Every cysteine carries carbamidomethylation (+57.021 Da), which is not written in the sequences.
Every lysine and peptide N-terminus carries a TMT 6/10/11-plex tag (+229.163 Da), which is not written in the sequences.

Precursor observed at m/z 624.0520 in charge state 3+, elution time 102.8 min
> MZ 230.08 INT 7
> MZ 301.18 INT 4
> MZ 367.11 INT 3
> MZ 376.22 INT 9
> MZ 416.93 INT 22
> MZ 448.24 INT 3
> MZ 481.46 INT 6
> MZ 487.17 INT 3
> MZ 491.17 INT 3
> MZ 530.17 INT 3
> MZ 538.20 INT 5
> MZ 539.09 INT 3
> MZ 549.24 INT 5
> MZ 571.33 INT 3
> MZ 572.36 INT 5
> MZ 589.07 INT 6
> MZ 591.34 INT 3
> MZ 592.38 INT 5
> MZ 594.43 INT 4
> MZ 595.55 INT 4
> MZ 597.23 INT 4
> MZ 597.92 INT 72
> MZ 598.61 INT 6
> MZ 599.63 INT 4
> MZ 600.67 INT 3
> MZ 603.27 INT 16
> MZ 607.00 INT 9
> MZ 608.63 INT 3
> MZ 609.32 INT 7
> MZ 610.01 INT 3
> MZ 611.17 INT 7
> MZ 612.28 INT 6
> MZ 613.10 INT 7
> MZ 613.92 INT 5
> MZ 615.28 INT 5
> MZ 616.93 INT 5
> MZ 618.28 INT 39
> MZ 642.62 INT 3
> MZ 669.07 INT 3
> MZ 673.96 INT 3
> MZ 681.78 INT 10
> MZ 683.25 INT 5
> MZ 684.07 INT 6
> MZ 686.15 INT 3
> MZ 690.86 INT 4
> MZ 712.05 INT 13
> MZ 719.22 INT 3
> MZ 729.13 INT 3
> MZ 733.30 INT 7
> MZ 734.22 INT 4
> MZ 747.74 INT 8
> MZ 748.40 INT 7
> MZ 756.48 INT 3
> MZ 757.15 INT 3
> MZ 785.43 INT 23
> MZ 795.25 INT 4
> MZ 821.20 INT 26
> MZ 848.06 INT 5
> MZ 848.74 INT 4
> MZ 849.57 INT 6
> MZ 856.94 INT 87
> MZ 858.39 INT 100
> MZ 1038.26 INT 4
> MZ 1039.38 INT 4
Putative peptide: AFSFLNEVKK [secure, 99%]
Molecular formula: C80[13C]12H147N16[15N]3O21
Theoretical neutral mass: 1869.1333 Da
Explained intensity: 17%
Backbone bonds with an ion: 4 of 9
From protein: Vesicle-associated membrane protein 7 (Vamp7, P70280)
Residues: 75-84
Species: Mus musculus
Measured neutral mass: 1869.134 Da
Annotation:
| m/z | ion |
|---|---|
| 301.18 | b1 |
| 376.22 | y1 |
| 416.93 | y3++ |
| 448.24 | b2 |
| 618.28 | prec-H2O+++ |
| 712.05 | y8++ |
| 785.43 | y9++ |

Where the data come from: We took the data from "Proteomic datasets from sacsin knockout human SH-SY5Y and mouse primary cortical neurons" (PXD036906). Species of origin: Mus musculus. The proteins were cleaved with trypsin. The method of fragmentation was CID. Expect fragment mass errors of up to 0.5 m/z.